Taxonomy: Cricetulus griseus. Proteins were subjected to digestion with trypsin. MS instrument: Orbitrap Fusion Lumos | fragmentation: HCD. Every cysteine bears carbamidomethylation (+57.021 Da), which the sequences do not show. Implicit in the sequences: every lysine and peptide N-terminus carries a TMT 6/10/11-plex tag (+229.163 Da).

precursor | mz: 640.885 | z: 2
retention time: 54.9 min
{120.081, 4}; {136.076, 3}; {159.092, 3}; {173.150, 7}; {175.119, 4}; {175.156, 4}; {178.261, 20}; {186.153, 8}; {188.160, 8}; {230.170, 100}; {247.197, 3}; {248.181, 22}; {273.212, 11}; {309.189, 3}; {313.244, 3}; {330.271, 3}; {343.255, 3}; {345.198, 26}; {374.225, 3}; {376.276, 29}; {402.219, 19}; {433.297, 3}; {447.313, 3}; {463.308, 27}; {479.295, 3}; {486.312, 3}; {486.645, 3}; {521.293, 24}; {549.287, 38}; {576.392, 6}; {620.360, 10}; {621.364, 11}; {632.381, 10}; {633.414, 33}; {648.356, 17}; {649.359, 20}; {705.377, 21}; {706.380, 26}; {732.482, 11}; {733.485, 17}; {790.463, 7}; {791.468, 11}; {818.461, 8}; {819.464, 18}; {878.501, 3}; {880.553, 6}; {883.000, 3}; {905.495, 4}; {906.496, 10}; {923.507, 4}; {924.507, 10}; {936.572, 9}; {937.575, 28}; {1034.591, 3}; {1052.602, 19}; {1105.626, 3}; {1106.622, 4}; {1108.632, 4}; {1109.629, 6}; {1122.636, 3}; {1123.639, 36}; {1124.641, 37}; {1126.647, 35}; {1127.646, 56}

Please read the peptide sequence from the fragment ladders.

The 2+ precursor at m/z 640.885 corresponds to a neutral mass of 1279.755 Da.

The y-ion series, read from the C-terminus, with a start of 19.018 (water plus a proton):
y1 376.276: +357.258 = K(+229.16)
y2 463.308: +87.032 = S
y3 576.392: +113.084 = L/I
y4 633.414: +57.022 = G
y5 732.482: +99.068 = V
y7 936.572: +204.090 = possibly F + G (order not shown)
Last y -> MH+ (whole peptide): 344.19 = D with the terminal +229.16

b series | from N-terminus | start H+ (1.007):
b1 345.198: +344.191 = D with the terminal +229.16
b2 402.219: +57.021 = G
b3 549.287: +147.068 = F
b4 648.356: +99.069 = V
b5 705.377: +57.021 = G
b6 818.461: +113.084 = L/I
b7 905.495: +87.034 = S
Spacing between the final b ion and MH+ minus water: 357.26 = K(+229.16)

The matching peptide is DGFVGLSK; 1279.754 Da is its calculated mass. The mass differences alone cannot distinguish L from I.

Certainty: 99%
Fragment matches:
| m/z | ion |
|---|---|
| 230.170 | whole tag |
| 549.287 | b3 |
| 633.414 | y4 |
| 376.276 | y1 |
| 463.308 | y2 |
| 345.198 | b1 |
| 521.293 | a3 |
| 705.377 | b5 |
| 402.219 | b2 |
| 648.356 | b4 |
| 732.482 | y5 |
| 620.360 | a4 |
| 936.572 | y7 |
| 818.461 | b6 |
| 790.463 | a6 |
| 576.392 | y3 |
| 120.081 | Imm-F |
| 905.495 | b7 |
| 374.225 | a2 |